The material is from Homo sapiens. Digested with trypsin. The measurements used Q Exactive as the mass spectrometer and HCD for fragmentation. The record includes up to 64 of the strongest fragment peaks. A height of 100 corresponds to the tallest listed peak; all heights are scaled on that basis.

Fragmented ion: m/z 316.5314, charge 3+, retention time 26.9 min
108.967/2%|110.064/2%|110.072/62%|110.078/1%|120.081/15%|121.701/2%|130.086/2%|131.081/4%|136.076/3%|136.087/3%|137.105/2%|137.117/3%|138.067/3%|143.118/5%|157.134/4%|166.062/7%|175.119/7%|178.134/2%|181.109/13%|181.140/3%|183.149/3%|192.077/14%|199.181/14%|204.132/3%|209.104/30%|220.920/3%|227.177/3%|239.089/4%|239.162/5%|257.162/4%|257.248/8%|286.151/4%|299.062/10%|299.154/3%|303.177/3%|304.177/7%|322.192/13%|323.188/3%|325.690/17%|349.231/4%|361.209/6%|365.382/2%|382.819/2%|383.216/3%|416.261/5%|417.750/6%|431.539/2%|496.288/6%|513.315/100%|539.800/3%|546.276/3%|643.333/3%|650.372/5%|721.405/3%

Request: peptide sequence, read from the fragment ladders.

The precursor sits at m/z 316.5314 with charge 3+, so the neutral mass is 946.572 Da.

y series, reading in from the C-terminus, initial value water plus a proton (19.018):
y1 175.119: +156.101 = R
y2 303.177: +128.058 = Q
y3 416.261: +113.084 = L/I
y4 513.315: +97.054 = P
y5 650.372: +137.057 = H
y6 721.405: +71.033 = A
Delta (MH+ - last y): 226.17 = maybe L/I + L/I

Result: [226.17 Da]AHPLQR, incomplete where a mass is shown. Leu and Ile weigh the same, so both are written L.

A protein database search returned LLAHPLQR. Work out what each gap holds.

The gap of 226.17 is LL, calculated 226.168.
The peptide's calculated mass is 946.571 Da.

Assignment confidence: confident, 99%
Assignments:
- 110.072: immonium H
- 175.119: y1+
- 181.109: int(AH-CO)
- 199.181: a2+
- 209.104: int(AH)
- 227.177: b2+
- 257.162: y4++
- 286.151: y2-NH3+
- 303.177: y2+
- 325.690: y5++
- 361.209: y6++
- 416.261: y3+
- 417.750: y7++
- 496.288: y4-NH3+
- 513.315: y4+
- 650.372: y5+
- 721.405: y6+